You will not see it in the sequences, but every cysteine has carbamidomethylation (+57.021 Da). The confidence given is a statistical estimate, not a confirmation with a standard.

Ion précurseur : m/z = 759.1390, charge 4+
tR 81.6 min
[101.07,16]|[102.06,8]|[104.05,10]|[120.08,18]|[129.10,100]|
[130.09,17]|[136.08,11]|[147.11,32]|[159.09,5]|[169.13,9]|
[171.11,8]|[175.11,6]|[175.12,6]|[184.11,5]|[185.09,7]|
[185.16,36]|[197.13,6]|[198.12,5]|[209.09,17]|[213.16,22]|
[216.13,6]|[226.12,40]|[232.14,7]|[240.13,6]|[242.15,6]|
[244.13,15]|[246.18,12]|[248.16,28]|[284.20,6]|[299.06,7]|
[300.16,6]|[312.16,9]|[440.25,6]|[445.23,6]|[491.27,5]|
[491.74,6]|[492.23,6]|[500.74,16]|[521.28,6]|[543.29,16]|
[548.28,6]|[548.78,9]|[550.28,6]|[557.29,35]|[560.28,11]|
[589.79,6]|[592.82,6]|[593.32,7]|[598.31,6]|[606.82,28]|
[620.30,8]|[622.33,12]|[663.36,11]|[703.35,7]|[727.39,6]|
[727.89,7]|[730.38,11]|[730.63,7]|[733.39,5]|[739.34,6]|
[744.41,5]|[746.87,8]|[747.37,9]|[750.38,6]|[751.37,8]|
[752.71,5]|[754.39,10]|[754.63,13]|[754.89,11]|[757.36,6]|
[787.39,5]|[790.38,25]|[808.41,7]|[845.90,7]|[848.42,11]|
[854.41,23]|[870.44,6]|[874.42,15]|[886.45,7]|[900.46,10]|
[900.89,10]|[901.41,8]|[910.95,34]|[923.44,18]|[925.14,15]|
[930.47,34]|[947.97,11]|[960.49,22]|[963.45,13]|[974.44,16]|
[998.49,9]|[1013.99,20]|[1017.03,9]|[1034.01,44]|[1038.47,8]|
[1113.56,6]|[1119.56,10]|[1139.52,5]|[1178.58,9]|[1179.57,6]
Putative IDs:
- DKGTGREQQIVIQSSGGLSKDDIENMVK via the M+1 peak, probability 90%
PTMs: none | Elemental formula: C125H214N38O47S | Precursor neutral mass: 3032.527 Da (M+1 peak)
Matched peaks: 101.07 is imm(Q), 102.06 is imm(E), 104.05 is imm(M), 129.10 is y1-H2O, 130.09 is y1-NH3, 147.11 is y1, 171.11 is GL internal, 185.16 is IV-CO internal, 213.16 is IV internal, 216.13 is a2, 226.12 is b2-H2O, 242.15 is QI internal, 244.13 is b2, 246.18 is y2, 491.27 is y4, 491.74 is b9-H2O 2+, 492.23 is b9-NH3 2+, 500.74 is b9 2+, 543.29 is b15 3+, 548.28 is b10-H2O 2+, 548.78 is b10-NH3 2+, 557.29 is b10 2+, 589.79 is y10 2+, 598.31 is b11-NH3 2+, 606.82 is b11 2+, 620.30 is y5, 663.36 is b12 2+, 703.35 is y13 2+, 727.39 is b13 2+, 727.89 is b13 2+ iso1, 733.39 is y6, 746.87 is y14 2+, 747.37 is y14 2+ iso1, 754.39 is precursor-H2O 4+, 754.63 is precursor-NH3 4+, 754.89 is precursor-NH3 4+ iso1, 790.38 is y15 2+, 845.90 is y16-NH3 2+, 848.42 is y7, 854.41 is y16 2+, 910.95 is y17 2+, 930.47 is y26 3+, 960.49 is y18 2+, 963.45 is y8, 1017.03 is y19 2+, 1113.56 is b10, 1178.58 is y10

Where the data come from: The sample analysed here came from Homo sapiens. Proteins were digested with trypsin. Fragmentation technique: HCD.